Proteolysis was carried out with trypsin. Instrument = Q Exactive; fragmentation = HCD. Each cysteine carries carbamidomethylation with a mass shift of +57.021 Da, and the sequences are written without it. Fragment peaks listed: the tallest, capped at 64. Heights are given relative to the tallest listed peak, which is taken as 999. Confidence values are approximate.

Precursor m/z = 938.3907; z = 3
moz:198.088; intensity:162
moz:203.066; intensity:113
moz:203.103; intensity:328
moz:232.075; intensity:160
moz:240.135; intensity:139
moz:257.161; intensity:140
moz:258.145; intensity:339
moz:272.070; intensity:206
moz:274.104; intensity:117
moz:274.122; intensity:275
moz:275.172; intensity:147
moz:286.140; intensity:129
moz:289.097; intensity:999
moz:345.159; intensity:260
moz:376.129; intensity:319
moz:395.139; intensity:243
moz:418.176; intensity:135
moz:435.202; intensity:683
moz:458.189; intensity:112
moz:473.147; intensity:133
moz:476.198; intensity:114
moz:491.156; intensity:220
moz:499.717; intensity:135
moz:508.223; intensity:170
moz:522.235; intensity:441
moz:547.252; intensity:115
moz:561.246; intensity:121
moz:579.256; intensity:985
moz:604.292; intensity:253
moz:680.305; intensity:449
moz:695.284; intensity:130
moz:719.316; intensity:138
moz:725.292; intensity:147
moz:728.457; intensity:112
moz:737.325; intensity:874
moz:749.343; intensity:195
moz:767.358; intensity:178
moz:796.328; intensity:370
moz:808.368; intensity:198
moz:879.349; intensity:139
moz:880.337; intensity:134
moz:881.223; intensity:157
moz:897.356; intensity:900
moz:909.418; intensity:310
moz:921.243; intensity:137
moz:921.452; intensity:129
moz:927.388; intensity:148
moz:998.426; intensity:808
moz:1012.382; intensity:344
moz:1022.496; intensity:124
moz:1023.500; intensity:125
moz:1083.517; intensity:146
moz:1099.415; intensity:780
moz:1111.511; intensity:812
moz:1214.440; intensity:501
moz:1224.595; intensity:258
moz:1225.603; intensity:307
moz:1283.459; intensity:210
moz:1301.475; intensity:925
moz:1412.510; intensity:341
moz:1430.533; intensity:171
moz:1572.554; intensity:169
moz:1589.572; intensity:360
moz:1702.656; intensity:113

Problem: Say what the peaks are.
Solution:
y2 +QK 275.17
y3 +C 435.20
y4 +S 522.24
y5 +G 579.26
y6 +T 680.31
y7 +G 737.33
y8 +C 897.36
y9 +D 1012.38
y10 +S 1099.42
y11 +D 1214.44
y12 +S 1301.48
y14 +CQ 1589.57
y15 +I 1702.66
b2 +TT 203.10
b5 +TGD 476.20
b6 +K 604.29
b7 +Y 767.36
b8 +C 927.39
b9 +A 998.43
b9 2+ 499.72
b10 +L 1111.51
b11 +I 1224.60
y2-H2O 257.16
y2-NH3 258.15
y3-NH3 418.18
y5-H2O 561.25
y7-H2O 719.32
y8-H2O 879.35
y8-NH3 880.34
y12-H2O 1283.46
y13-NH3 1412.51
b3-H2O 286.14
b5-H2O 458.19
b7-H2O 749.34
b10-H2O 2+ 547.25
a10 1083.52
int SD 203.07
int CA 232.08
int TGD 274.10
int IC 274.12
int CQ 289.10
int CAL 345.16
int CQS 376.13
int YCA 395.14
int CQSD 491.16
int YCAL 508.22
b11 iso1 1225.60

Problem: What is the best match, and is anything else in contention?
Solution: {"TTTGDKYCALICQSDSDCGTGSCQK": "confident"}